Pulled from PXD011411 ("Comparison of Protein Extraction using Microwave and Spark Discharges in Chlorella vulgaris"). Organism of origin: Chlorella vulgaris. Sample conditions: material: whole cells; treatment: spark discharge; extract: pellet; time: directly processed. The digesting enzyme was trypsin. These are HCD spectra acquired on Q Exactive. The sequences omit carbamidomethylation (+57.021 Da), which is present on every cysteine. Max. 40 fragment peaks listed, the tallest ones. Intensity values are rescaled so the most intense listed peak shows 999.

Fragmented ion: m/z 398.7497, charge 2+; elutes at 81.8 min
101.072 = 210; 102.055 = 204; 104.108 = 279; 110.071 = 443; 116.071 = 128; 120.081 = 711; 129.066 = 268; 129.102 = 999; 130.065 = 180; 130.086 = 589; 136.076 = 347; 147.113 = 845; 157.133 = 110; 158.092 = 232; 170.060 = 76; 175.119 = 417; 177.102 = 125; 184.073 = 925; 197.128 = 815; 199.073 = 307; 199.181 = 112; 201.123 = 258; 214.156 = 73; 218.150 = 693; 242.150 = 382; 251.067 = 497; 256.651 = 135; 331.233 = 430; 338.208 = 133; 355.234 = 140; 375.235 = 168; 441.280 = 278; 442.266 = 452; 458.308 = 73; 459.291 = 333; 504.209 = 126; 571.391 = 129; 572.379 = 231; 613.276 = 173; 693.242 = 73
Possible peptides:
1. [-17.0265]-QIIQLAK (99%)
Mods: cyclisation to pyroglutamate on the N-terminus
Monoisotopic mass: 795.4854 Da
Precursor error: -0.7 ppm
Intensity explained: 49%
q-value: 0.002
Protein: Enoyl reductase (ER) domain-containing protein (D9Q98_005342, A0A9D4TLQ5)
Organism: Chlorella vulgaris
Measured neutral mass: 795.485 Da
Residues whose order the peaks leave open: Q1-I2
Peak labels: 101.072: imm(Q), 129.102: y1-H2O, 130.086: y1-NH3, 147.113: y1, 197.128: a2, 201.123: y2-NH3, 218.150: y2, 331.233: y3, 338.208: b3, 355.234: int. IIQ, 441.280: y4-H2O, 442.266: y4-NH3, 459.291: y4, 572.379: y5